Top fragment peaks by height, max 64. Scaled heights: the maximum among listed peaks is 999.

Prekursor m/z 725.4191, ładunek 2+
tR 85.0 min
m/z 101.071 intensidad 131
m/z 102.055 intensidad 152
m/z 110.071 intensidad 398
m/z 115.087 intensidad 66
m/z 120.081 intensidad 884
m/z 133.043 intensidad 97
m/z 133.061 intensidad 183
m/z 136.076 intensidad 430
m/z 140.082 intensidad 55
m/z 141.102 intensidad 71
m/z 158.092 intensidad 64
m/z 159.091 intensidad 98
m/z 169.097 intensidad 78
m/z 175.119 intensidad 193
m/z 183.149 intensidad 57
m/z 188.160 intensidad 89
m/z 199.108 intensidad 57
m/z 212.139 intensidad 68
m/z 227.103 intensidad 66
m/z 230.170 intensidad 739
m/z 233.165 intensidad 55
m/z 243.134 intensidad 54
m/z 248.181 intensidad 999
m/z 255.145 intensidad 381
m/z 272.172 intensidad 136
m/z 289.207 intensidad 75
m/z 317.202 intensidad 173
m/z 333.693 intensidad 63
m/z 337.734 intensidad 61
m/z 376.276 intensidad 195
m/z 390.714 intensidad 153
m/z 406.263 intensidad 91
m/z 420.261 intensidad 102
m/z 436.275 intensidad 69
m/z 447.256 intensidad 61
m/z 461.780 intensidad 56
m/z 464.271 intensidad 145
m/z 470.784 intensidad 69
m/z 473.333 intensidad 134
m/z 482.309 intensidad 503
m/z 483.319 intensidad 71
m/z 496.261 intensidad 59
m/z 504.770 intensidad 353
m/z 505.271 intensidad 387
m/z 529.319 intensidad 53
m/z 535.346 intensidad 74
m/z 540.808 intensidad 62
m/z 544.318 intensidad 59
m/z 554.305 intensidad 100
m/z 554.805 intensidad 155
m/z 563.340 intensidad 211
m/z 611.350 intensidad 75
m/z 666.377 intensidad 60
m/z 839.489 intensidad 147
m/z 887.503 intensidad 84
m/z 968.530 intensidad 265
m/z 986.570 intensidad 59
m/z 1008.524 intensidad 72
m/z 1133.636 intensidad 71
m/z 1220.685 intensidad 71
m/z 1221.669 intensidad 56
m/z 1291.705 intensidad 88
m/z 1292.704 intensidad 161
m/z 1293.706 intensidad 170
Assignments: y1 +R at 175.119; y2 +P at 272.172; y4 +PL at 482.309; y5 +E at 611.350; y7 +YL at 887.503; y8 +V at 986.570; y9 +F at 1133.636; b1 +(+229.16)-S at 317.202; b2 +F at 464.271; b3 +V at 563.340; b5 +YL at 839.489; b6 +E at 968.530; y1-NH3 at 158.092; y2-NH3 at 255.145; a1 at 289.207; a2 at 436.275; a3 at 535.346; immonium E at 102.055; immonium F at 120.081; immonium Y at 136.076; whole tag at 230.170
Ranking:
- (+229.16)-SFVYLEPLPR | high, 99%
Modified residues: a TMT 6/10/11-plex tag on the N-terminus
Chemical formula: C67[13C]4H109N14[15N]O17
Precursor error: +0.4 ppm
Share of listed intensity explained: 47%
Bond coverage: 7 of 9
Peptide ends: one end was not made by the enzyme

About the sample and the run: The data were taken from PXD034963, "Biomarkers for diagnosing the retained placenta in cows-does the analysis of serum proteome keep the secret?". Sample organism: Bos taurus. Sample conditions: material: serum; time: 12-24 h after calving; mixed groups: retained placenta and physiologic puerperium samples plus pooled internal standard. Enzyme: trypsin. The data come from Q Exactive.